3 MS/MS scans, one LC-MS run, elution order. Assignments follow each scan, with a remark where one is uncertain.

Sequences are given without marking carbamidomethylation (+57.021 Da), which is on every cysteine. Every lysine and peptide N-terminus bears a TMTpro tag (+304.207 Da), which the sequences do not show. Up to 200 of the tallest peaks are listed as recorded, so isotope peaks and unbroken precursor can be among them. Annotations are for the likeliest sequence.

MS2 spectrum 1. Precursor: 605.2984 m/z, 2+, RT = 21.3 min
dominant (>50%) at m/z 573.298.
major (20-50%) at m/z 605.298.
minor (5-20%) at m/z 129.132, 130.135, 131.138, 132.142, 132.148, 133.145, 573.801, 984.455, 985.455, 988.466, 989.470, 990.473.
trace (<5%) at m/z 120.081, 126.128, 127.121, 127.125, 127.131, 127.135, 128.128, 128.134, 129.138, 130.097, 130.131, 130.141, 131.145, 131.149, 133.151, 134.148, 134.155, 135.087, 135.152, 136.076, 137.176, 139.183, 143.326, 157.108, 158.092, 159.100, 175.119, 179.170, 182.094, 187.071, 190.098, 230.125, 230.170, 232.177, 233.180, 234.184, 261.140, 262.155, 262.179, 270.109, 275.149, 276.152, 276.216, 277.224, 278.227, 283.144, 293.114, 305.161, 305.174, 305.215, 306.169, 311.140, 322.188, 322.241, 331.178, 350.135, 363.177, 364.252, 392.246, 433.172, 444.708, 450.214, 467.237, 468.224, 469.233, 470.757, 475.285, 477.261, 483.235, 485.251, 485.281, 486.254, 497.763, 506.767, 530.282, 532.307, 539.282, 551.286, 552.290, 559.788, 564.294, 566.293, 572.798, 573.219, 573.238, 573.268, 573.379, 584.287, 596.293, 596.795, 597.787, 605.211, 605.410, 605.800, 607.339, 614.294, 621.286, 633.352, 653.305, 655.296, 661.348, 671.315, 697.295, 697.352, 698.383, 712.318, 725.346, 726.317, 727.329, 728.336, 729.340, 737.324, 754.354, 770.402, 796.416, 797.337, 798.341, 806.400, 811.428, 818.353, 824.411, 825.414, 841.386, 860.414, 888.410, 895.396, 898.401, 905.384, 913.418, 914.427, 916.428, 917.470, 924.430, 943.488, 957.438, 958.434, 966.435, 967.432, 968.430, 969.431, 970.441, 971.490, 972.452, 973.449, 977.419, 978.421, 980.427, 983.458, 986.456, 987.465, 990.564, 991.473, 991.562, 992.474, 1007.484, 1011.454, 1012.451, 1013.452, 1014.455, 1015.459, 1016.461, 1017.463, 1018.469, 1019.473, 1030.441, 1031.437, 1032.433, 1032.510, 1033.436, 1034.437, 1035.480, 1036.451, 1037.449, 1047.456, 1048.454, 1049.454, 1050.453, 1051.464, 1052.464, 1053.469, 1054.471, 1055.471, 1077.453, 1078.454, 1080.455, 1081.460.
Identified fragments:
175.12 → y(1) +R
322.19 → y(2) +F
485.25 → y(3) +Y
614.29 → y(4) +E
671.32 → y(5) +G
818.35 → y(6) +M(+15.99)
392.25 → b(1) +S
539.28 → b(2) +M(+15.99)
725.35 → b(4) +GE
888.41 → b(5) +Y
1035.48 → b(6) +F
157.11 → y(1)-H2O
158.09 → y(1)-NH3
305.16 → y(2)-NH3
467.24 → y(3)-H2O
468.22 → y(3)-NH3
653.31 → y(5)-H2O
754.35 → y(6)-CH4SO
475.29 → b(2)-CH4SO
532.31 → b(3)-CH4SO
661.35 → b(4)-CH4SO
824.41 → b(5)-CH4SO
364.25 → a(1)
697.35 → a(4)
860.41 → a(5)
1007.48 → a(6)
573.30 → prec-CH4SO++
605.30 → prec++
120.08 → imm. F
136.08 → imm. Y
305.22 → whole tag
126.13 → tag reporter
127.12 → tag reporter
127.13 → tag reporter
127.13 → tag reporter
127.14 → tag reporter
128.13 → tag reporter
128.13 → tag reporter
129.13 → tag reporter
129.14 → tag reporter
130.13 → tag reporter
130.14 → tag reporter
130.14 → tag reporter
131.14 → tag reporter
131.15 → tag reporter
131.15 → tag reporter
132.14 → tag reporter
132.15 → tag reporter
133.15 → tag reporter
133.15 → tag reporter
134.15 → tag reporter
134.16 → tag reporter
135.15 → tag reporter
486.25 → y(3) M+1
573.80 → prec-CH4SO++ M+1
605.80 → prec++ M+1
825.41 → b(5)-CH4SO M+1
Top hit: SM(+15.99)GEYFR
Estimated probability: 90%
Other candidates: none close

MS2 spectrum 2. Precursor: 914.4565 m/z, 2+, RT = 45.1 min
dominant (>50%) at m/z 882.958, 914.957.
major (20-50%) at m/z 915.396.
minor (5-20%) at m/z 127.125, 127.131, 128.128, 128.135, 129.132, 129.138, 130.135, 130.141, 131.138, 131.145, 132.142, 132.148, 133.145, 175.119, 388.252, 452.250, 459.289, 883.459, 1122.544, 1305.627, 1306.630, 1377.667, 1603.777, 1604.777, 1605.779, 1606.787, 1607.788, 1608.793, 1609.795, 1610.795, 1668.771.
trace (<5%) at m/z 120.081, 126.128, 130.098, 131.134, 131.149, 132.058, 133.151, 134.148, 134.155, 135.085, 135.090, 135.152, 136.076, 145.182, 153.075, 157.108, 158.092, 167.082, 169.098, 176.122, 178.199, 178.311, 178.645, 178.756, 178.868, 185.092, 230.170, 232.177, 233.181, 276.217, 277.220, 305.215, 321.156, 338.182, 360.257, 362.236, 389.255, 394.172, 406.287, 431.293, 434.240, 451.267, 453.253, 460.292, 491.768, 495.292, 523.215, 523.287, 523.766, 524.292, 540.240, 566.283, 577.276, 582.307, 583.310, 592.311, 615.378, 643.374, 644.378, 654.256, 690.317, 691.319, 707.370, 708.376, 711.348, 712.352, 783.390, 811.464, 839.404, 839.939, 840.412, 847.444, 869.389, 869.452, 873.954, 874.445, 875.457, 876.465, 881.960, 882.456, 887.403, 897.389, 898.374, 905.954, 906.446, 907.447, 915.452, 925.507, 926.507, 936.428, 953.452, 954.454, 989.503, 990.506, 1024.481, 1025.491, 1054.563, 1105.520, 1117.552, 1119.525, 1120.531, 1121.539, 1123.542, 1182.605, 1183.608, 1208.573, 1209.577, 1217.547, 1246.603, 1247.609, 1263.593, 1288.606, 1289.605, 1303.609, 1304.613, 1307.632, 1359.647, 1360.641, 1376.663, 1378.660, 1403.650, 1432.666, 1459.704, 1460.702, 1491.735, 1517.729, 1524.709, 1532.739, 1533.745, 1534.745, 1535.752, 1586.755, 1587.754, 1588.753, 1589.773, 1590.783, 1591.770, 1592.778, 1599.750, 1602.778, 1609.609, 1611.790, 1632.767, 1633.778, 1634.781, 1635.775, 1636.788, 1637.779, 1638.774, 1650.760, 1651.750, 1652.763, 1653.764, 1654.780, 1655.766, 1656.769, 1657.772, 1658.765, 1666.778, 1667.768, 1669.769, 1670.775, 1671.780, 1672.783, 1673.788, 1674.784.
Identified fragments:
175.12 → y(1) +R
338.18 → y(2) +Y
451.27 → y(3) +L
582.31 → y(4) +M
711.35 → y(5) +E
839.40 → y(7) +GA
953.45 → y(8) +N
1024.48 → y(9) +A
1121.54 → y(10) +P
1208.57 → y(11) +S
1305.63 → y(12) +P
1376.66 → y(13) +A
452.25 → b(1) +M(+15.99)
523.29 → b(2) +A
707.37 → b(4) +PS
989.50 → b(7) +PAN
1246.60 → b(10) +GAE
157.11 → y(1)-H2O
158.09 → y(1)-NH3
321.16 → y(2)-NH3
434.24 → y(3)-NH3
936.43 → y(8)-NH3
1288.61 → y(12)-NH3
459.29 → b(2)-CH4SO
643.37 → b(4)-CH4SO
811.46 → b(6)-CH4SO
925.51 → b(7)-CH4SO
1182.61 → b(10)-CH4SO
1359.65 → b(11)-H2O
495.29 → a(2)
882.46 → prec-CH4SO++
136.08 → imm. Y
305.22 → whole tag
126.13 → tag reporter
127.13 → tag reporter
127.13 → tag reporter
128.13 → tag reporter
128.14 → tag reporter
129.13 → tag reporter
129.14 → tag reporter
130.14 → tag reporter
130.14 → tag reporter
131.13 → tag reporter
131.14 → tag reporter
131.15 → tag reporter
131.15 → tag reporter
132.14 → tag reporter
132.15 → tag reporter
133.15 → tag reporter
133.15 → tag reporter
134.15 → tag reporter
134.16 → tag reporter
135.15 → tag reporter
176.12 → y(1) M+1
453.25 → b(1) M+1
460.29 → b(2)-CH4SO M+1
524.29 → b(2) M+1
583.31 → y(4) M+1
644.38 → b(4)-CH4SO M+1
708.38 → b(4) M+1
712.35 → y(5) M+1
840.41 → y(7) M+1
926.51 → b(7)-CH4SO M+1
990.51 → b(7) M+1
1025.49 → y(9) M+1
1360.64 → b(11)-H2O M+1
Top hit: M(+15.99)APSPANGAEMLYR
Estimated probability: 95%
Other candidates: none close

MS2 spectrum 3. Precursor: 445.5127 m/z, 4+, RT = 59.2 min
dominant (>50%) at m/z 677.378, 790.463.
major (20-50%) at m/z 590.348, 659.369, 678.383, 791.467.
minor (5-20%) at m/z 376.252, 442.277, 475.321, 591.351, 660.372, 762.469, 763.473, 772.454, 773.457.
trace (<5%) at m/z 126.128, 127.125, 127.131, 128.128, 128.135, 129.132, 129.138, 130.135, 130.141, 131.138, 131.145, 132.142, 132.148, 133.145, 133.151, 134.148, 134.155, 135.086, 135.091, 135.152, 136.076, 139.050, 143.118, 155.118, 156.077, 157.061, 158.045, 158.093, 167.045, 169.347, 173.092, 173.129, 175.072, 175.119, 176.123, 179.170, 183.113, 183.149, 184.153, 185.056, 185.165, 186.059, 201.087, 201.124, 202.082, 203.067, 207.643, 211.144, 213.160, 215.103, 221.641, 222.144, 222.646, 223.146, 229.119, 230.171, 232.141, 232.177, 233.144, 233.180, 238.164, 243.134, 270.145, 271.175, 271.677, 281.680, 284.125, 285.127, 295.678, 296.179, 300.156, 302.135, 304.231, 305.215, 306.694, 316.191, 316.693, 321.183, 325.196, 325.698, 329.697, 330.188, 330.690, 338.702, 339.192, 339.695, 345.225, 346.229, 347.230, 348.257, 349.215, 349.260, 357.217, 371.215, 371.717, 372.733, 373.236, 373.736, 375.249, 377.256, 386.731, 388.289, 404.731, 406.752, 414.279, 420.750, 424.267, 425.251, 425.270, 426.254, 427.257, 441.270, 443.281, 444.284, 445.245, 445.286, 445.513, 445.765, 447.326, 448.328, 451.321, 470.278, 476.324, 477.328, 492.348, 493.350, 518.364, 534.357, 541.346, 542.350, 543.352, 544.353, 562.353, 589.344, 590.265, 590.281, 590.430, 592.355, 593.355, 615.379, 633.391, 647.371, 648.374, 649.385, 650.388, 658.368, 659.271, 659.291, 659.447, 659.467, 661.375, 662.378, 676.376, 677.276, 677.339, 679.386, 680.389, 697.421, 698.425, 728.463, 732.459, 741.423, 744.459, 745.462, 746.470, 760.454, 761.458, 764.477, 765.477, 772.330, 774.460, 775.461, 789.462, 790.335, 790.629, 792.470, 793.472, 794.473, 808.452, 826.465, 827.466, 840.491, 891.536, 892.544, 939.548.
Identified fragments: -
Top hit: unassigned

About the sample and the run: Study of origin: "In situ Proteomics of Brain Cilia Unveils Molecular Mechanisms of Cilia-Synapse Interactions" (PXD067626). This sample is of Mus musculus origin. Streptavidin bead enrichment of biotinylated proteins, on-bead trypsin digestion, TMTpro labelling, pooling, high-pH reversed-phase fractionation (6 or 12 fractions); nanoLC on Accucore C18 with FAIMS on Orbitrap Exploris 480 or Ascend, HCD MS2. The sample: extract: streptavidin-enriched biotinylated proteins; fraction: fraction 6. Proteins were digested with trypsin. MS/MS fragmentation: HCD.